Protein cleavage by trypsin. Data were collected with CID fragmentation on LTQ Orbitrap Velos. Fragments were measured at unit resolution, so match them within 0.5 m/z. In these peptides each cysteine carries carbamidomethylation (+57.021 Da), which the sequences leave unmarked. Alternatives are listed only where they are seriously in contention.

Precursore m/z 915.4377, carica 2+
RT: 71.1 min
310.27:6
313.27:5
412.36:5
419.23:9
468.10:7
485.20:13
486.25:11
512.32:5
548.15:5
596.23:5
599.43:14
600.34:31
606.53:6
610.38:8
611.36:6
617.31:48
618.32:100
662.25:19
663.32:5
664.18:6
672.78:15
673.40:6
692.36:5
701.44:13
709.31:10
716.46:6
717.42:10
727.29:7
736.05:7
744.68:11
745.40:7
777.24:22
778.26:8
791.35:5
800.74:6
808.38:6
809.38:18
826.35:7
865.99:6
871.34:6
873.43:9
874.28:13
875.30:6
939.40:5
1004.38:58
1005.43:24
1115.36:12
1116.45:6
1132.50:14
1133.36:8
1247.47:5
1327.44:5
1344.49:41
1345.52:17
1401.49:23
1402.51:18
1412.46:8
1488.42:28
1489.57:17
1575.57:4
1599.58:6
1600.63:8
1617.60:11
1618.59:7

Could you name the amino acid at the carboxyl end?
Residue: lysine (K).

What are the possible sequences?
VIESGPDQLNDNEYTK(+8)
Confidence: 0.99

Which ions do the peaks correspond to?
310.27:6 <n/a>
313.27:5 <n/a>
412.36:5 <n/a>
419.23:9 <y3>
468.10:7 <b5-H2O>
485.20:13 <n/a>
486.25:11 <n/a>
512.32:5 <n/a>
548.15:5 <y4>
596.23:5 <n/a>
599.43:14 <n/a>
600.34:31 <n/a>
606.53:6 <n/a>
610.38:8 <n/a>
611.36:6 <n/a>
617.31:48 <n/a>
618.32:100 <n/a>
662.25:19 <y5>
663.32:5 <y5 isotope>
664.18:6 <n/a>
672.78:15 <y11++>
673.40:6 <n/a>
692.36:5 <y12-H2O++>
701.44:13 <y12++>
709.31:10 <n/a>
716.46:6 <n/a>
717.42:10 <n/a>
727.29:7 <n/a>
736.05:7 <n/a>
744.68:11 <y13++>
745.40:7 <n/a>
777.24:22 <y6>
778.26:8 <y6 isotope>
791.35:5 <n/a>
800.74:6 <n/a>
808.38:6 <b8-H2O>
809.38:18 <y14++>
826.35:7 <b8>
865.99:6 <y15++>
871.34:6 <n/a>
873.43:9 <n/a>
874.28:13 <y7-NH3>
875.30:6 <y7-NH3 isotope>
939.40:5 <b9>
1004.38:58 <y8>
1005.43:24 <y8 isotope>
1115.36:12 <y9-NH3>
1116.45:6 <y9-NH3 isotope>
1132.50:14 <y9>
1133.36:8 <y9 isotope>
1247.47:5 <y10>
1327.44:5 <y11-NH3>
1344.49:41 <y11>
1345.52:17 <y11 isotope>
1401.49:23 <y12>
1402.51:18 <y12 isotope>
1412.46:8 <n/a>
1488.42:28 <y13>
1489.57:17 <y13 isotope>
1575.57:4 <n/a>
1599.58:6 <y14-H2O>
1600.63:8 <y14-NH3>
1617.60:11 <y14>
1618.59:7 <y14 isotope>

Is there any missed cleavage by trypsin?
None present.